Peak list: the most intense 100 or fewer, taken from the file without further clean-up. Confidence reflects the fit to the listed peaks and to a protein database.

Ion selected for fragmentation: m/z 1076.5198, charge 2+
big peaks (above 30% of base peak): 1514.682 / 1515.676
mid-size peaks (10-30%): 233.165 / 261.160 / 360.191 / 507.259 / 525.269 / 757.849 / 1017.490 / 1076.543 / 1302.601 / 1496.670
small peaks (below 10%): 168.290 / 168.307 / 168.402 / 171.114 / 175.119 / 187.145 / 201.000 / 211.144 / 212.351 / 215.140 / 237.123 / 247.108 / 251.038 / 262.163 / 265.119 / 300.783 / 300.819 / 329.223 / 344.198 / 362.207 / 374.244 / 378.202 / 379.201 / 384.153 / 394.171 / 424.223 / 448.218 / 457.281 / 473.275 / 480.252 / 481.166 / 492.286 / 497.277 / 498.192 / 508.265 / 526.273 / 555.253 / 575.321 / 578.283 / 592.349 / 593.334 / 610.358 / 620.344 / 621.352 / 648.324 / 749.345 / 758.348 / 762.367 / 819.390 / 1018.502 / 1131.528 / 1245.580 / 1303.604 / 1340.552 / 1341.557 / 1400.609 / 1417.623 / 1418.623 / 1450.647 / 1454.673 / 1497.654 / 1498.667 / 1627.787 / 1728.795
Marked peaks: y1+ at 175.119; internal TI-CO at 187.145; internal IP at 211.144; internal TI at 215.140; a2+ at 233.165; internal YT-CO at 237.123; internal YT-H2O at 247.108; b2+ at 261.160; b2+ isotope at 262.163; internal YT at 265.119; internal LYT-H2O at 360.191; internal LYT at 378.202; internal LYT isotope at 379.201; internal PN[Deamidated]GN at 384.153; b3+ at 424.223; y4+ at 448.218; a4+ at 497.277; internal PN[Deamidated]GNN at 498.192; b4-H2O+ at 507.259; b4-H2O+ isotope at 508.265; b4+ at 525.269; b4+ isotope at 526.273; b5-H2O+ at 620.344; b5-H2O+ isotope at 621.352; y6+ at 648.324; y15-NH3++ at 749.345; y15++ at 757.849; y15++ isotope at 758.348; y7+ at 762.367; y8+ at 819.390; y10+ at 1017.490; y10+ isotope at 1018.502; y11+ at 1131.528; y12+ at 1245.580; y13+ at 1302.601; y13+ isotope at 1303.604; y14-NH3+ at 1400.609; y14+ at 1417.623; y14+ isotope at 1418.623; y15-H2O+ at 1496.670; y15-NH3+ at 1497.654; y15-NH3+ isotope at 1498.667; y15+ at 1514.682; y15+ isotope at 1515.676; y16+ at 1627.787; y17+ at 1728.795
Putative IDs:
- FLYTIPN[Deamidated]GNNPTGNSLTGDR (prob. 0.99)
Mods: deamidation on N7; Precursor mass error: +0.8 ppm; Intensity explained: 83%; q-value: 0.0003; Order not shown by the fragments: F1-L2, P11-T12, S15-L16, T17-D19

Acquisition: The sample material stems from Rattus norvegicus. Sample details: strain: Sprague-Dawley; material: liver; treatment: none (standard diet alone); dose: 0 mg/kg body weight; medium: standard diet; time: 12 weeks. The protease used was trypsin. Mass spectrometer: Q Exactive. Fragmentation method: HCD.